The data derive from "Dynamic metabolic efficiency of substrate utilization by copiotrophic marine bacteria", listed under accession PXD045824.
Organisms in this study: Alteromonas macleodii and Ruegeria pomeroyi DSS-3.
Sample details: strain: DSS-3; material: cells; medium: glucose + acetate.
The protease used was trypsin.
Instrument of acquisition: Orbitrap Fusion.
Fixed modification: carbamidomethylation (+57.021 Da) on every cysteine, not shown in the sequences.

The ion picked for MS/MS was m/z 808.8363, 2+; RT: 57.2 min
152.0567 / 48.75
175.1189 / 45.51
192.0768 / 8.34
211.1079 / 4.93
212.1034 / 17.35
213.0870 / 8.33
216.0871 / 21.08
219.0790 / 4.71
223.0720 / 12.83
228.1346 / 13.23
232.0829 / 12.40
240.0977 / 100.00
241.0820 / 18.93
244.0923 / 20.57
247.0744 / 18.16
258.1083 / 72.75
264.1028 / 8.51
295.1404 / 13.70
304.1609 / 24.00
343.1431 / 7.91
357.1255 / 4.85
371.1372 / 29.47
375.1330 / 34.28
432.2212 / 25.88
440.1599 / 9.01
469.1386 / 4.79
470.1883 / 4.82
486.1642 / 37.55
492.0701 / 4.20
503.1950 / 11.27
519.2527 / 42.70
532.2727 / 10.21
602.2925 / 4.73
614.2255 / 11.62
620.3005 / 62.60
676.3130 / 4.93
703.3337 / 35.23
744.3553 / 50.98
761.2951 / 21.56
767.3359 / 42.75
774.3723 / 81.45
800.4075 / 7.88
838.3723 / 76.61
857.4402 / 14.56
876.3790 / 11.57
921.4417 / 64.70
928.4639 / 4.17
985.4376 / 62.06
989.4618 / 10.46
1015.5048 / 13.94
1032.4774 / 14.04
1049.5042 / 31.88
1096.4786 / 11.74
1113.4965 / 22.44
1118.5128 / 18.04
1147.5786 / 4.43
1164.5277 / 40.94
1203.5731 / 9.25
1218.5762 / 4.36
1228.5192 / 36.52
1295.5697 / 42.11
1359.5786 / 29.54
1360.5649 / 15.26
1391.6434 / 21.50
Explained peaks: y1 at 175.1189, y2 at 304.1609, y3 at 432.2212, y4 at 519.2527, y5 at 620.3005, y6 at 767.3359, y7 at 838.3723, y8 at 985.4376, y9 at 1113.4965, y10 at 1228.5192, y11 at 1359.5786, b2 at 258.1083, y5-H2O at 602.2925, y6-CH4SO at 703.3337, y7-CH4SO at 774.3723, y8-CH4SO at 921.4417, y9-CH4SO at 1049.5042, y9-NH3 at 1096.4786, y10-CH4SO at 1164.5277, y11-CH4SO at 1295.5697, b2-H2O at 240.0977, b2-NH3 at 241.0820, b3-H2O at 371.1372, b4-H2O at 486.1642, b5-H2O at 614.2255, b6-H2O at 761.2951, int. AM(ox) at 219.0790, int. DQ at 244.0923, int. MD at 247.0744, int. QMD at 375.1330, int. QMDQ at 503.1950
Proposed peptide: EQMDQFAM(ox)TSQER, 99%
PTMs: oxidation on M8 | Theoretical neutral mass: 1615.6607 Da | Mass error: -1.6 ppm | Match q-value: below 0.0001 | Precursor neutral mass: 1615.658 Da